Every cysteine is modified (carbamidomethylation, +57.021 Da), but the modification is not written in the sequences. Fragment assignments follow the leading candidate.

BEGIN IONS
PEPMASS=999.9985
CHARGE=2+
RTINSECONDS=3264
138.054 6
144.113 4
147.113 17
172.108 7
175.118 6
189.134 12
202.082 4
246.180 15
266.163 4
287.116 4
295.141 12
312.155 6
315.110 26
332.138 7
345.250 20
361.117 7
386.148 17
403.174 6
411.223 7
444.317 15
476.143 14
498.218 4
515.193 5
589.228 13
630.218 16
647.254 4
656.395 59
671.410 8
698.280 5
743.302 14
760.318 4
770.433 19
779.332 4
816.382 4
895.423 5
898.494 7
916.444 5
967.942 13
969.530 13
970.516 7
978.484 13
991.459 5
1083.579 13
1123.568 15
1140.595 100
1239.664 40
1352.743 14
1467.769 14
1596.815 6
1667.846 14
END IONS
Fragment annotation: {"y1+ +K": 147.113, "y2+ +V": 246.180, "y3+ +V": 345.250, "y4+ +V": 444.317, "y6+ +PD": 656.395, "y7+ +N": 770.433, "y8+ +Q": 898.494, "y9+ +A": 969.530, "y10+ +N": 1083.579, "y11+ +G": 1140.595, "y12+ +V": 1239.664, "y13+ +L": 1352.743, "y14+ +D": 1467.769, "y15+ +E": 1596.815, "y16+ +A": 1667.846, "b1+ +(carb)-K": 172.108, "b2+ +C": 332.138, "b3+ +A": 403.174, "b6+ +EDL": 760.318, "y11-NH3+": 1123.568, "b2-NH3+": 315.110, "b3-NH3+": 386.148, "b4-NH3+": 515.193, "b5-NH3+": 630.218, "b6-NH3+": 743.302, "a1+": 144.113, "int(PDV)": 312.155, "int(CAE)": 361.117, "int(PDVV)": 411.223, "int(CAED)": 476.143}
ID: (carb)-KCAEDLVGNAQNPDVVVK (confidence 0.55) or K(carb)CAEDLVGNAQNPDVVVK (confidence 0.35)
Localization is not certain.
Protein: Succinate--CoA ligase [ADP-forming] subunit beta, mitochondrial (DPMN_137874, A0A9D4G698); Precursor neutral mass: 1997.982 Da

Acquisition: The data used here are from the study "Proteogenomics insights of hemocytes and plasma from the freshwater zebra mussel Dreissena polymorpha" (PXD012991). Organism: Dreissena polymorpha. Proteins were proteolysed with trypsin. Acquisition was done on Q Exactive.